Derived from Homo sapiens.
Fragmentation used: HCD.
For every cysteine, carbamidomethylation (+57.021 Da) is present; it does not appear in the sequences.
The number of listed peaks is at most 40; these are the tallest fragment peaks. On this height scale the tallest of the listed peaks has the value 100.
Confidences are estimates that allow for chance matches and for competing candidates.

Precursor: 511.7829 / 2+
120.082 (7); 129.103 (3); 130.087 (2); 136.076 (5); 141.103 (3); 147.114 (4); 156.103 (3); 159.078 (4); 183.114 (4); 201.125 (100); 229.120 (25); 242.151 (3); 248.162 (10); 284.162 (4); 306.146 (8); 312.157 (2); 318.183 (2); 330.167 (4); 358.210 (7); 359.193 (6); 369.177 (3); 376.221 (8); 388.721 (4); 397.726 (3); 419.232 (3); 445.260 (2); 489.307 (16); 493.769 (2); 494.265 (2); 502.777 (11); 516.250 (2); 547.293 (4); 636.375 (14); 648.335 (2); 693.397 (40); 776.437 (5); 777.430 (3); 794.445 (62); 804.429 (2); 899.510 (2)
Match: DLTGFLQTK [very strong, 99%]
Mods: none
Chemical formula: C46H75N11O15
Precursor error: +6.7 ppm
Intensity explained: 91%
Protein: rRNA methyltransferase 1, mitochondrial (MRM1, Q6IN84)
Protein positions: 206-214
Organism: Homo sapiens
Observed mass: 1021.551 Da
Peak labels:
120.082 (7) = imm F; 129.103 (3) = y1-H2O+; 130.087 (2) = y1-NH3+; 136.076 (5) = ?; 141.103 (3) = ?; 147.114 (4) = y1+; 156.103 (3) = ?; 159.078 (4) = internal TG; 183.114 (4) = ?; 201.125 (100) = a2+; 229.120 (25) = b2+; 242.151 (3) = internal LQ; 248.162 (10) = y2+; 284.162 (4) = ?; 306.146 (8) = internal TGF; 312.157 (2) = b3-H2O+; 318.183 (2) = internal GFL; 330.167 (4) = b3+; 358.210 (7) = y3-H2O+; 359.193 (6) = y3-NH3+; 369.177 (3) = b4-H2O+; 376.221 (8) = y3+; 388.721 (4) = y7-H2O++; 397.726 (3) = y7++; 419.232 (3) = internal LTGF; 445.260 (2) = y8-H2O++; 489.307 (16) = y4+; 493.769 (2) = ?; 494.265 (2) = ?; 502.777 (11) = prec-H2O++; 516.250 (2) = b5-H2O+; 547.293 (4) = ?; 636.375 (14) = y5+; 648.335 (2) = ?; 693.397 (40) = y6+; 776.437 (5) = y7-H2O+; 777.430 (3) = ?; 794.445 (62) = y7+; 804.429 (2) = ?; 899.510 (2) = ?